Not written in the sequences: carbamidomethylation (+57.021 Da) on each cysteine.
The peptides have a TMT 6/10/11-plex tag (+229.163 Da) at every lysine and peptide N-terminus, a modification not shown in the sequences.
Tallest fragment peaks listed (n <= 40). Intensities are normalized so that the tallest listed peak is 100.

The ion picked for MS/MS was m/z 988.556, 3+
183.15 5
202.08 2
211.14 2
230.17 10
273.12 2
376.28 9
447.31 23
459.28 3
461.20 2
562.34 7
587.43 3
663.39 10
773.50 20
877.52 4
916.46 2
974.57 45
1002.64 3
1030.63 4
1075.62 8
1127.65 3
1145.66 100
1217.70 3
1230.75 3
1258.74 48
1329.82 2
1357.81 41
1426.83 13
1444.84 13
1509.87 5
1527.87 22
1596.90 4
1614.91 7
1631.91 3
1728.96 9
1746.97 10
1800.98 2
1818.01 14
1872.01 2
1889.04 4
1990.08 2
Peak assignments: 376.28 = y1, 447.31 = y2, 562.34 = y3, 663.39 = y4, 877.52 = y6, 974.57 = y7, 1075.62 = y8, 1217.70 = y10, 587.43 = b1, 773.50 = b3, 459.28 = b5 2+, 1030.63 = b6, 1145.66 = b7, 1258.74 = b8, 1357.81 = b9, 1444.84 = b10, 1746.97 = b13, 1818.01 = b14, 1889.04 = b15, 1990.08 = b16, 1127.65 = b7-H2O, 1426.83 = b10-H2O, 1527.87 = b11-H2O, 1614.91 = b12-H2O, 1728.96 = b13-H2O, 1800.98 = b14-NH3, 1872.01 = b15-NH3, 1002.64 = a6, 1230.75 = a8, 1329.82 = a9, 183.15 = internal-PL-CO, 202.08 = internal-SN, 211.14 = internal-PL, 273.12 = internal-SNA, 230.17 = cleaved tag
What it could be:
  KADGSLDLVSTSNAATPLTTDAK 99%
Modifications: only the fixed ones
Molecular formula: C119[13C]12H222N29[15N]3O44
Theoretical neutral mass: 2962.6431 Da
Backbone bonds with an ion: 17 of 22
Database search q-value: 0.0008
Protein match: Superoxide dismutase (sodA, Q0KE13)
Protein's organism: Cupriavidus necator
Measured neutral mass: 2962.646 Da
Residues whose order the peaks leave open: A2-D3, G4-S5, T11-N13, L18-T19

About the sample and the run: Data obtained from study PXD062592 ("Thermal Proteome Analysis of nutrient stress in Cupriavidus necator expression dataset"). Material from Cupriavidus necator H16 was analysed. The digesting enzyme was trypsin. Mass spectrometer used: Q Exactive. Fragment peaks have been charge-reduced to 1+ wherever their charge could be determined.